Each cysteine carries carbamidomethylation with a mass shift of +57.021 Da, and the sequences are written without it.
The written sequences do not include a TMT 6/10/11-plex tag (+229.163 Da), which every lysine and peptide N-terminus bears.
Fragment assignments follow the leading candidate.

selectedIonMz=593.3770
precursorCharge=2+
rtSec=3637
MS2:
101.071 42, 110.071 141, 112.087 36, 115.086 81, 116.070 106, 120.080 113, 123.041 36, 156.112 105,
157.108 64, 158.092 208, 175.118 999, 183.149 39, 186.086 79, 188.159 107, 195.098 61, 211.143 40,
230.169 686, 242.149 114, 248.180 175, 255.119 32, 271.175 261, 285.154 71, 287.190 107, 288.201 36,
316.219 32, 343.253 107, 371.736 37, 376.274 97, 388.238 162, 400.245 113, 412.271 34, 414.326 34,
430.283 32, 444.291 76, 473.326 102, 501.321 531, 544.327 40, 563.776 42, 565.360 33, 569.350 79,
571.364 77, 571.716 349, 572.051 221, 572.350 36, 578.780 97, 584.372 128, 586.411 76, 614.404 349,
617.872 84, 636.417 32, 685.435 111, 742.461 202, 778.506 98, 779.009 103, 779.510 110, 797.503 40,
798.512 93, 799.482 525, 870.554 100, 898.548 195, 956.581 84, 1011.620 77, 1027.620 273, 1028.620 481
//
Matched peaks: 175.118 -> y1+; 288.201 -> y2+; 444.291 -> y4+; 572.350 -> y5+; 685.435 -> y6+; 798.512 -> y7+; 287.190 -> b1+; 388.238 -> b2+; 501.321 -> b3+; 614.404 -> b4+; 742.461 -> b5+; 799.482 -> b6+; 898.548 -> b7+; 157.108 -> y1-H2O+; 158.092 -> y1-NH3+; 271.175 -> y2-NH3+; 473.326 -> a3+; 586.411 -> a4+; 870.554 -> a7+; 584.372 -> precursor-H2O++; 186.086 -> int(QG); 242.149 -> int(IQ); 285.154 -> int(QGV); 101.071 -> immonium Q; 112.087 -> immonium R-NH3; 230.169 -> tag ion
Match: GTLIQGVLR (prob. 99%)
Calculated mass: 1184.7444 Da
Precursor error: -4.2 ppm
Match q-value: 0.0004

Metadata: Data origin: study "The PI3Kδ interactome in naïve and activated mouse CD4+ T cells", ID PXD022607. Species: Mus musculus. Recorded for this sample: material: CD4+ T cell blasts; extract: streptavidin affinity purification; mixed: p110δ-AviTag vs control pull-down, unstimulated vs TCR-stimulated. The digestion used trypsin. Instrument: Q Exactive Plus (fragmentation by HCD).